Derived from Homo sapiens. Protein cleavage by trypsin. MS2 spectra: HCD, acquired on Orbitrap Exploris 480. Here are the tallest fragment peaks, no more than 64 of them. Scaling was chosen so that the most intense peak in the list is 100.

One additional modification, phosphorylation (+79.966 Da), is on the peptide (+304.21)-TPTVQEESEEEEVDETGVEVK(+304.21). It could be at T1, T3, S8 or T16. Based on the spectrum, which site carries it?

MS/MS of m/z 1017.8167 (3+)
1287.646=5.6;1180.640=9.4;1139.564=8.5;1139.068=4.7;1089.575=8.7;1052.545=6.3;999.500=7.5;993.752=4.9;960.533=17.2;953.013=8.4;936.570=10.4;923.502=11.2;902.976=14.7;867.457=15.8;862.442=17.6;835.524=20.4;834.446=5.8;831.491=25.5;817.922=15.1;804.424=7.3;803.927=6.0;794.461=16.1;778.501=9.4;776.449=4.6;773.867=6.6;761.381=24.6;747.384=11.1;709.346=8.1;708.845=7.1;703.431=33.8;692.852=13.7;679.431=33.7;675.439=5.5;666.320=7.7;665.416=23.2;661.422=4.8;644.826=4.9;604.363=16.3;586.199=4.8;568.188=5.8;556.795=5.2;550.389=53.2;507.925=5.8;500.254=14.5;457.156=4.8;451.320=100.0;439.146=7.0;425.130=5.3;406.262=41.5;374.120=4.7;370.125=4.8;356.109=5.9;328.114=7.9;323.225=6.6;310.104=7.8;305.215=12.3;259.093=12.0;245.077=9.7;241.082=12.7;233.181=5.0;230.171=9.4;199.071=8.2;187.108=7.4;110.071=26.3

The signal assigned to b4 at 703.431, b5 at 831.491 and b6 at 960.533 is compatible with S8 and not with T3. Modification at S8 explains b1 at 406.262, b4 at 703.431 and b5 at 831.491; modification at T1 does not. Modification at S8 explains y6 at 936.570 and y8 at 1180.640; modification at T16 does not. The residue carrying it is S8: (+304.21)-TPTVQEES(+79.97)EEEEVDETGVEVK(+304.21).

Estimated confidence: 0.99
Annotated peaks: {"241.08": "internal EE-H2O", "245.08": "internal DE", "259.09": "internal EE", "305.22": "intact tag", "406.26": "b1", "451.32": "y1", "550.39": "y2", "604.36": "b3", "661.42": "y3-H2O", "675.44": "a4", "679.43": "y3", "703.43": "b4", "778.50": "y4", "831.49": "b5", "835.52": "y5", "936.57": "y6", "960.53": "b6", "1089.58": "b7", "1180.64": "y8", "1287.65": "b9-H3PO4"}